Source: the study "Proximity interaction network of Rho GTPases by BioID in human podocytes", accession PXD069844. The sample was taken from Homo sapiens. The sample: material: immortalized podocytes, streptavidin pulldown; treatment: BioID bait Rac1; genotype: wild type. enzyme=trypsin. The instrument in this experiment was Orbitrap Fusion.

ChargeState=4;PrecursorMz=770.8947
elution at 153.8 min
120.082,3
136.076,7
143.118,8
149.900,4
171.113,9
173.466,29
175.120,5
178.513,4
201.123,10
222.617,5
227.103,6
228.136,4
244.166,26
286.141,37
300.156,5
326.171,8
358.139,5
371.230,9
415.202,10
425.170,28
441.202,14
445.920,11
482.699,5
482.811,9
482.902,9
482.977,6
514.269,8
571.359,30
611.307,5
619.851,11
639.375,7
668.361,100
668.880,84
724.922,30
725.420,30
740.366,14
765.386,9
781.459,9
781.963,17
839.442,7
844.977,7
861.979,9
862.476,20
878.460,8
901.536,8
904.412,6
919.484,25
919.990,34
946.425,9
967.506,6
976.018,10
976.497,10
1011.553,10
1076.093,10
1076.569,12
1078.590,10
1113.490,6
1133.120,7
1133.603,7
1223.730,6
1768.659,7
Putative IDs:
  DGNASGTTLLEALDC[Carboxymethyl]ILPPTRPTDK[Carboxymethyl]PLR, 40%
Precursor neutral mass: 3079.550 Da
Peaks accounted for: [(175.120, "y1"), (300.156, "int. ALD"), (358.139, "b4"), (445.920, "y11(3+)"), (571.359, "y4"), (619.851, "y10(2+)"), (724.922, "y12(2+)"), (725.420, "y12(2+) iso1"), (781.459, "y13(2+)"), (861.979, "y14(2+)"), (919.484, "y15(2+)"), (919.990, "y15(2+) iso1"), (967.506, "y16-NH3(2+)"), (976.018, "y16(2+)"), (1011.553, "y17(2+)")]